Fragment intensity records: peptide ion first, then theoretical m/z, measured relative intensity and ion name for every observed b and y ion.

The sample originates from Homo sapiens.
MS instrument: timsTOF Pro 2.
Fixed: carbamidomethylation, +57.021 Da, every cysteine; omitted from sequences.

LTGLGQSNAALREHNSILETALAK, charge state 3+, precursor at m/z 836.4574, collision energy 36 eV
• 402.271/49 (y4)
• 442.266/73 (b5)
• 503.319/55 (y5)
• 570.325/46 (b6)
• 598.835/75 (y11++)
• 632.361/100 (y6)
• 724.884/36 (b14++)
• 741.407/87 (y13++)
• 745.445/27 (y7)
• 771.400/26 (b8)
• 797.949/50 (y14++)
• 868.986/35 (y16++)
• 881.963/64 (b17++)
• 913.474/41 (b10)
• 945.562/44 (y9)
• 969.524/47 (y18++)
• 1003.027/86 (b19++)
• 1033.553/29 (y19++)
• 1059.604/33 (y10)
• 1062.064/72 (y20++)
• 1089.069/36 (b21++)
• 1118.606/48 (y21++)
• 1145.611/44 (b22++)
• 1147.117/87 (y22++)
• 1182.659/81 (b12)
• 1197.640/23 (y23++)
• 1311.702/86 (b13)

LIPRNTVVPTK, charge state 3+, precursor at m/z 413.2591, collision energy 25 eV
• 345.213/32 (y3)
• 444.282/11 (y4)
• 506.301/100 (y9++)
• 562.843/40 (y10++)
• 695.420/16 (b6)
• 758.441/16 (y7)
• 893.557/26 (b8)

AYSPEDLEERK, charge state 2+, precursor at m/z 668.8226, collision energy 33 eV
• 432.257/73 (y3)
• 663.262/89 (b6)
• 674.383/82 (y5)
• 789.410/100 (y6)
• 1015.505/77 (y8)
• 1102.537/38 (y9)

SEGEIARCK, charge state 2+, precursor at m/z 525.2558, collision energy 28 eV
• 274.103/60 (b3)
• 307.143/54 (y2)
• 403.146/52 (b4)
• 463.245/69 (y3)
• 534.282/60 (y4)
• 587.267/50 (b6)
• 647.366/87 (y5)
• 776.408/68 (y6)
• 833.430/100 (y7)
• 962.472/18 (y8)

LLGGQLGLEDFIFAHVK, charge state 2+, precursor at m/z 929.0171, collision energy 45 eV
• 227.175/82 (b2)
• 246.181/61 (y2)
• 341.218/97 (b4)
• 383.240/100 (y3)
• 469.277/55 (b5)
• 582.361/44 (b6)
• 601.346/77 (y5)
• 639.382/56 (b7)
• 714.430/21 (y6)
• 752.466/54 (b8)
• 861.498/47 (y7)
• 881.509/35 (b9)
• 976.525/49 (y8)
• 996.536/63 (b10)
• 1105.568/76 (y9)
• 1143.604/15 (b11)
• 1218.652/66 (y10)
• 1275.673/31 (y11)
• 1388.757/8 (y12)
• 1630.859/51 (y15)

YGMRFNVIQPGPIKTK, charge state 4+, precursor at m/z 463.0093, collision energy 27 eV
• 248.160/53 (y2)
• 370.737/81 (y7++)
• 376.255/48 (y3)
• 489.340/92 (y4)
• 491.252/69 (b8++)
• 555.282/20 (b9++)
• 586.392/35 (y5)
• 643.414/63 (y6)
• 655.302/41 (b5)
• 740.466/56 (y7)
• 769.345/100 (b6)
• 868.413/40 (b7)
• 868.525/23 (y8)
• 981.497/41 (b8)

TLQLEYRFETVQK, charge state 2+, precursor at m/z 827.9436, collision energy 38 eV
• 343.198/98 (b3)
• 456.282/98 (b4)
• 475.287/77 (y4)
• 604.330/79 (y5)
• 748.388/73 (b6)
• 1070.563/42 (y8)
• 1180.600/100 (b9)
• 1199.605/51 (y9)
• 1281.647/48 (b10)
• 1508.774/40 (b12)

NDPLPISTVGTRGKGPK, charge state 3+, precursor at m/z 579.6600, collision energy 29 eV
• 147.113/1 (y1)
• 230.077/19 (b2)
• 301.187/18 (y3)
• 327.130/24 (b3)
• 440.214/11 (b4)
• 450.275/18 (y9++)
• 486.303/9 (y5)
• 500.799/9 (y10++)
• 544.315/30 (y11++)
• 600.857/18 (y12++)
• 649.383/100 (y13++)
• 650.351/9 (b6)
• 654.849/16 (b13++)
• 705.925/23 (y14++)
• 754.451/74 (y15++)
• 800.474/9 (y8)
• 811.965/11 (y16++)
• 899.542/9 (y9)
• 1000.590/16 (y10)
• 1087.622/18 (y11)
• 1200.706/13 (y12)
• 1297.759/6 (y13)